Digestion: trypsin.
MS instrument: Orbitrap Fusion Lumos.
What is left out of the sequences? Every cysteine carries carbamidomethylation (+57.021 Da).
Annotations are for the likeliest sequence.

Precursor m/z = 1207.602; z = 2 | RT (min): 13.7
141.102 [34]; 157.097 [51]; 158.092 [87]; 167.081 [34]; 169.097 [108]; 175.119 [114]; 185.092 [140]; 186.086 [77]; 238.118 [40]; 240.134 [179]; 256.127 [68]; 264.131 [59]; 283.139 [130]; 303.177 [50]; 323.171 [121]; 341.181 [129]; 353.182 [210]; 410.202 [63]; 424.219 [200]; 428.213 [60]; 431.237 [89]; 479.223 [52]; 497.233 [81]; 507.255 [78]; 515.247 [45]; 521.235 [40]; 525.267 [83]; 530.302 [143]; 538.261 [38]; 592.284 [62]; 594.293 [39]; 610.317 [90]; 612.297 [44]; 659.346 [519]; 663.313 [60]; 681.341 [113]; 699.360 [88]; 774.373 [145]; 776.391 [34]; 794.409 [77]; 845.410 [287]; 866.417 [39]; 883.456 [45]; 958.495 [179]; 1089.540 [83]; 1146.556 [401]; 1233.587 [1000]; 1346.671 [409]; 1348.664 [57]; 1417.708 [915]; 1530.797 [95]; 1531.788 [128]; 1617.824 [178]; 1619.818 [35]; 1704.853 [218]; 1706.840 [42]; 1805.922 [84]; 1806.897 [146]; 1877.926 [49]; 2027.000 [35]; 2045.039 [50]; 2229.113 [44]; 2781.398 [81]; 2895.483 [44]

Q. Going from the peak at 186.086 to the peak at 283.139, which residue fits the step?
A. The spacing comes out at 97.053. That corresponds to proline (P), residue mass 97.053.

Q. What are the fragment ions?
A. int. AP-CO at 141.102, int. PS-CO at 157.097, a2+ at 158.092, int. PS-H2O at 167.081, int. AP at 169.097, y1+ at 175.119, int. PS at 185.092, b2+ at 186.086, int. APS-H2O at 238.118, int. PAA at 240.134, int. APS at 256.127, b3+ at 283.139, y2+ at 303.177, int. PAAT at 341.181, int. APSP at 353.182, int. PSPAA at 424.219, int. PAATS at 428.213, y3+ at 431.237, int. PAATSS at 515.247, b6-NH3+ at 521.235, int. PSPAAT at 525.267, y4+ at 530.302, b6+ at 538.261, y5+ at 659.346, y6+ at 774.373, y7+ at 845.410, y8+ at 958.495, y9+ at 1089.540, y10+ at 1146.556, y11+ at 1233.587, y12+ at 1346.671, y13+ at 1417.708, y14+ at 1530.797, y14+ isotope at 1531.788, y15+ at 1617.824, y16+ at 1704.853, y20+ at 2045.039, y22+ at 2229.113

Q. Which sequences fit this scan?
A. NAPSPAATSSIAISGMIADEVQQR
Probability: 0.90
Also possible: NAPSPAATSSLAISGMIADEVQQR (confidence 0.10)

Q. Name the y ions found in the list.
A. y1, y2, y3, y4, y5, y6, y7, y8, y9, y10, y11, y12, y13, y14, y15, y16, y20 and y22.

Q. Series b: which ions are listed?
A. b2, b3 and b6.

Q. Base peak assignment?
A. What appears at m/z 1233.587 is y11+, namely the last 11 residues (SGMIADEVQQR), charge 1+.